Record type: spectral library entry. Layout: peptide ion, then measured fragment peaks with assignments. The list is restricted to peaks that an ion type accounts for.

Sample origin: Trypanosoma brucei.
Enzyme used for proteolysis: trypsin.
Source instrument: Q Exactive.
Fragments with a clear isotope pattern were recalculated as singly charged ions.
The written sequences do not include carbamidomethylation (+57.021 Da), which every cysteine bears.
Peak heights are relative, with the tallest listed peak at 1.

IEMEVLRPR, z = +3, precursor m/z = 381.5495
1029.552   1.000 y8+; 900.509   0.809 y7+; 1011.541   0.341 y8-H2O+; 640.426   0.155 y5+
215.139   0.129 a2+; 769.468   0.129 y6+; 175.119   0.098 y1+; 272.172   0.096 y2+
524.331   0.091 y4-NH3+; 233.096   0.076 internal-EM-CO; 623.399   0.074 y5-NH3+; 261.091   0.073 internal-EM
752.442   0.071 y6-NH3+; 102.055   0.050 imm(E); 243.134   0.046 b2+; 541.357   0.042 y4+
411.245   0.042 y3-NH3+; 104.053   0.042 imm(M); 112.087   0.036 imm(R-NH3)
Confidence: 0.99